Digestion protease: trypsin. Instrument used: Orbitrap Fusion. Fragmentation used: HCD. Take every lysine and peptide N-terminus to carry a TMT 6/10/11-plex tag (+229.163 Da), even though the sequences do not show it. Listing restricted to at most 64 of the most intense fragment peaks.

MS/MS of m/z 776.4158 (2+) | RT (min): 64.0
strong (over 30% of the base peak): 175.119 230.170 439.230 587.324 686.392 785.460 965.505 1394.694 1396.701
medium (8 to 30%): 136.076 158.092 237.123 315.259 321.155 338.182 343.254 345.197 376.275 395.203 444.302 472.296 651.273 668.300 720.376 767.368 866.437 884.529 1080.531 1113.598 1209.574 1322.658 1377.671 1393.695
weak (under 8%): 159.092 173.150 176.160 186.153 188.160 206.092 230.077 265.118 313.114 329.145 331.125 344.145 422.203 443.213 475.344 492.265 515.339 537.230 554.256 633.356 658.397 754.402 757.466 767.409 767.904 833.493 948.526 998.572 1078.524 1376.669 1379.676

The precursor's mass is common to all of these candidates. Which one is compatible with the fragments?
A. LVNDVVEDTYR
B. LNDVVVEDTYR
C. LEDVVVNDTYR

C - LEDVVVNDTYR. Compare the matched b and y ions: 8 for A, 8 for B and 18 for C.

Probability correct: 0.99
Labelled peaks: Y immonium 136.076; y1-NH3+ 158.092; y1+ 175.119; int(ND) 230.077; intact tag 230.170; int(TY-CO) 237.123; int(TY) 265.118; int(NDT-H2O) 313.114; a1+ 315.259; y2-NH3+ 321.155; int(VND) 329.145; int(NDT) 331.125; y2+ 338.182; b1+ 343.254; int(EDV) 344.145; y3-NH3+ 422.203; y3+ 439.230; int(EDVV) 443.213; a2+ 444.302; b2+ 472.296; y4-NH3+ 537.230; y4+ 554.256; b3+ 587.324; y5-NH3+ 651.273; a4+ 658.397; y5+ 668.300; b4+ 686.392; a5+ 757.466; y6+ 767.368; p-H2O++ 767.409; p-NH3++ 767.904; b5+ 785.460; y7+ 866.437; b6+ 884.529; y8+ 965.505; b7+ 998.572; y9+ 1080.531; b8+ 1113.598; y10+ 1209.574